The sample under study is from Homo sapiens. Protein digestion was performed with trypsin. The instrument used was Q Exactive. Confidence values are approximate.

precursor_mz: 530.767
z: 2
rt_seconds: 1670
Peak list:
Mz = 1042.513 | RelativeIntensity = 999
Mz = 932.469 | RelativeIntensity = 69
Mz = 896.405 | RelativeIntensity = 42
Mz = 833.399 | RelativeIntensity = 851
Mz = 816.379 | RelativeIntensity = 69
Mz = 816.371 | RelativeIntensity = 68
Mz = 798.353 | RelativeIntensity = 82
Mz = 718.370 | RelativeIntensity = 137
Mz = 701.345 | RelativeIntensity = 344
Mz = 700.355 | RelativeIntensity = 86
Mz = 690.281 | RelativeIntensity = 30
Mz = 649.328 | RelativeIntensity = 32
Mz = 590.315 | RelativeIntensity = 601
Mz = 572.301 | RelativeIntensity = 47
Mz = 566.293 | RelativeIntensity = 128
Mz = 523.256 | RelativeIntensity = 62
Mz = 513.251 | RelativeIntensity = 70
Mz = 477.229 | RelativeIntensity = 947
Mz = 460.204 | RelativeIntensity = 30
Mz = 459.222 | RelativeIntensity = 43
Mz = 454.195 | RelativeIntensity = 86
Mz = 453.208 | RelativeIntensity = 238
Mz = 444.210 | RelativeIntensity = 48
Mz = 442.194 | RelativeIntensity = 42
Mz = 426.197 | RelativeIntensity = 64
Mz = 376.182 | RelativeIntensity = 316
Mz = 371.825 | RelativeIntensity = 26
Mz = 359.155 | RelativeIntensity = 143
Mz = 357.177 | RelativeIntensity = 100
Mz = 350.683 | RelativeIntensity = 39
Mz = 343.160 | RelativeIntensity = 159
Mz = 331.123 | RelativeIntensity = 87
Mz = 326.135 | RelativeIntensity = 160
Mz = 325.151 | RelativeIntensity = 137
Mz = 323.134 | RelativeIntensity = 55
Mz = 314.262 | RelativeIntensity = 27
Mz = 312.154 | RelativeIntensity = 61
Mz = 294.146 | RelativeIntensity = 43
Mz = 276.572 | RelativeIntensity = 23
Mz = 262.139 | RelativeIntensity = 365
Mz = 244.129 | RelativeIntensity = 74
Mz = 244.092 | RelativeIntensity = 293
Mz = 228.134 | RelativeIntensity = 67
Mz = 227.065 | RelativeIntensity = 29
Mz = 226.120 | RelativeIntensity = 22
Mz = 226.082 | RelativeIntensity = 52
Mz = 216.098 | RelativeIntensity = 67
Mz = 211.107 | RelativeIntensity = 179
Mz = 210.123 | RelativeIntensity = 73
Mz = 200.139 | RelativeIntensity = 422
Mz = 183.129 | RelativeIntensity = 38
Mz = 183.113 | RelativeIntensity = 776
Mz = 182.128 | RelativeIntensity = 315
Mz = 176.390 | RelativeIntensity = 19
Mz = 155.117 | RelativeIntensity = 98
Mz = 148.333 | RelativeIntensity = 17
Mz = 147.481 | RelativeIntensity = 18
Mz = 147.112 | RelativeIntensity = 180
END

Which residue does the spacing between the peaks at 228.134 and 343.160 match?
A difference of 115.026 is observed; it matches aspartate (D), residue mass 115.027.

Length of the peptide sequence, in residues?
Length: 9 residues.

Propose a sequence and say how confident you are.
QVDQLTNDK
Confidence: confident, 99%

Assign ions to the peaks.
147.112 -> y1; 200.139 -> a2; 210.123 -> b2-H2O; 211.107 -> b2-NH3; 216.098 -> int TN; 228.134 -> b2; 244.092 -> int DQ; 244.129 -> y2-H2O; 262.139 -> y2; 325.151 -> b3-H2O; 326.135 -> b3-NH3; 331.123 -> int TND; 343.160 -> b3; 350.683 -> y6-H2O^2; 357.177 -> int DQL; 359.155 -> y3-NH3; 376.182 -> y3; 444.210 -> int LTND; 453.208 -> b4-H2O; 454.195 -> b4-NH3; 459.222 -> y4-H2O; 460.204 -> y4-NH3; 477.229 -> y4; 566.293 -> b5-H2O; 572.301 -> y5-H2O; 590.315 -> y5; 700.355 -> y6-H2O; 701.345 -> y6-NH3; 718.370 -> y6; 816.371 -> y7-NH3; 833.399 -> y7; 896.405 -> b8-H2O; 932.469 -> y8

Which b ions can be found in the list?
b2 and b3.

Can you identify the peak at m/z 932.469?
The peak at m/z 932.469 comes from y8, that is, the last 8 residues (VDQLTNDK), charge 1+.